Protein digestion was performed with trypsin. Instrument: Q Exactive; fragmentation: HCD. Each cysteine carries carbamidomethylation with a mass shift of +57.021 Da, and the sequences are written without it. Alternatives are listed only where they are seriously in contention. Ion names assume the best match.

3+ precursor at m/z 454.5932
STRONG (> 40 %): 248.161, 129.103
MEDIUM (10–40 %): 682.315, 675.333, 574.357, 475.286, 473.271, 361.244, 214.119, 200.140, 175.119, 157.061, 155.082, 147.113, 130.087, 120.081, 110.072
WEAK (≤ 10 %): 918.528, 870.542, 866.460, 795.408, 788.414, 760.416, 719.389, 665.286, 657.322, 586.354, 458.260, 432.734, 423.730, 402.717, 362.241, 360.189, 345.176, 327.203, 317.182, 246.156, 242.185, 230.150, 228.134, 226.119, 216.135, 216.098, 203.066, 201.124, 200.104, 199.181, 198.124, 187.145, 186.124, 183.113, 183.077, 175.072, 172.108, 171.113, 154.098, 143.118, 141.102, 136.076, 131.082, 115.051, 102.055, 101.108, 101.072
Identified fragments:
| m/z | ion |
|---|---|
| 147.113 | y1 +K |
| 248.161 | y2 +T |
| 361.244 | y3 +I |
| 475.286 | y4 +N |
| 574.357 | y5 +V |
| 918.528 | y9 |
| 203.066 | b2 +SD |
| 675.333 | b7 |
| 788.414 | b8 +L |
| 129.103 | y1-H2O |
| 130.087 | y1-NH3 |
| 230.150 | y2-H2O |
| 458.260 | y4-NH3 |
| 657.322 | b7-H2O |
| 175.072 | a2 |
| 760.416 | a8 |
| 327.203 | int LVN |
| 345.176 | int SSGL |
| 360.189 | int KSSG |
| 101.108 | Imm-K |
Assignment: SDLKSSGLVNITK
Assignment confidence: confident, 99%
Elemental formula: C58H104N16O21; Mass error: +1.2 ppm; Share of listed intensity explained: 50%; Bonds covered: 8 of 12; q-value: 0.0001; Residues whose order the peaks leave open: S1-D2, L3-K4, S5-G7